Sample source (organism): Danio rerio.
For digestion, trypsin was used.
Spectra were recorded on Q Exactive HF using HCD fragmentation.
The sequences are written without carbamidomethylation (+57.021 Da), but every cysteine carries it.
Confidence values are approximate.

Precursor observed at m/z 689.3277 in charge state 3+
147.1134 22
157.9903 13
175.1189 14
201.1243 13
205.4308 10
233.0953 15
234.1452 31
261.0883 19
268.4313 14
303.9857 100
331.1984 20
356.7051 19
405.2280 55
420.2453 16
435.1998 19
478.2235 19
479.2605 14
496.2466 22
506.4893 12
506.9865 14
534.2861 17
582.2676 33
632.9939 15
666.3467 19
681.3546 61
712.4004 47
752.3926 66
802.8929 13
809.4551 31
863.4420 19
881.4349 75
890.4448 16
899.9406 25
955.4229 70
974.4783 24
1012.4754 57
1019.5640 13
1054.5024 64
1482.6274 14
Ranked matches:
- FPHAEPFEVMEAFNSVSK (99%)
Mods: none; Intensity explained: 51%; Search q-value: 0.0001; Protein match: polyribonucleotide nucleotidyltransferase (pnpt1, G5CTT5); Location: 322-339; Protein's organism: Danio rerio; Precursor neutral mass: 2064.961 Da; Stretches of unproven order: F1-E5, P6-E8, S15-V16
Marked peaks:
y1+ 147.11
internal-ME-CO 233.10
y2+ 234.15
internal-ME 261.09
y4+ 420.25
internal-PHAE 435.20
b8++ 478.22
y5+ 534.29
b5+ 582.27
y6+ 681.35
y7+ 752.39
y8+ 881.43
b8+ 955.42
y9+ 1012.48
b9+ 1054.50